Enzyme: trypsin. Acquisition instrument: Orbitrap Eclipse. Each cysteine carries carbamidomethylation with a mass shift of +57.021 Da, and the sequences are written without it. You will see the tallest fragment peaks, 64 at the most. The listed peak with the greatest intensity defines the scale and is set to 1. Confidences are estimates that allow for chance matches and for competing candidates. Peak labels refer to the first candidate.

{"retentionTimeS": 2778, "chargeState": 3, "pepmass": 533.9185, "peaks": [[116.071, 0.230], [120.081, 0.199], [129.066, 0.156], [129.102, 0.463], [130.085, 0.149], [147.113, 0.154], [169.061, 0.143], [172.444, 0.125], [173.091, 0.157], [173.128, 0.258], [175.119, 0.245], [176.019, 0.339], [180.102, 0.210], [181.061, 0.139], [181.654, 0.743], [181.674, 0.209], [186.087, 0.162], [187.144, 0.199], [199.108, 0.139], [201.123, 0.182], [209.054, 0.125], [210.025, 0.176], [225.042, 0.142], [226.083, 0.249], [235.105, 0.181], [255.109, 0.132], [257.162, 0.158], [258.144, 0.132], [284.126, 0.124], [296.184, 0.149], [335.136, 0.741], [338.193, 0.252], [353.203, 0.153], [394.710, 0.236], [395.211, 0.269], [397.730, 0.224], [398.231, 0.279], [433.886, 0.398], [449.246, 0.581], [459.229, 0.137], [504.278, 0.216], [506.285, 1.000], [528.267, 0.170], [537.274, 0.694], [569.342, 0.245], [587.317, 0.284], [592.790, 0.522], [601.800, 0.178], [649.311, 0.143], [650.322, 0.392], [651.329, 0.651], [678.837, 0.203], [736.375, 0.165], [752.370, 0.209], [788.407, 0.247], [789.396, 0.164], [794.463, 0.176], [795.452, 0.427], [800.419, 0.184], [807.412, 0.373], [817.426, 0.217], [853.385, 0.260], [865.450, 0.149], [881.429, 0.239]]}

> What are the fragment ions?
120.081 F immonium; 129.102 y1-H2O+; 130.085 y1-NH3+; 147.113 y1+; 226.083 b2-H2O+; 257.162 y2-H2O+; 258.144 y2-NH3+; 284.126 int(GPE); 394.710 y6++; 433.886 y11+++; 459.229 y7++; 504.278 y4+; 528.267 y9-H2O++; 537.274 y9++; 592.790 y10-H2O++; 601.800 y10++; 650.322 y11++; 678.837 y12++; 788.407 y6+

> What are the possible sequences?
ENGPEGVEHFTQQK (almost certain, 99%)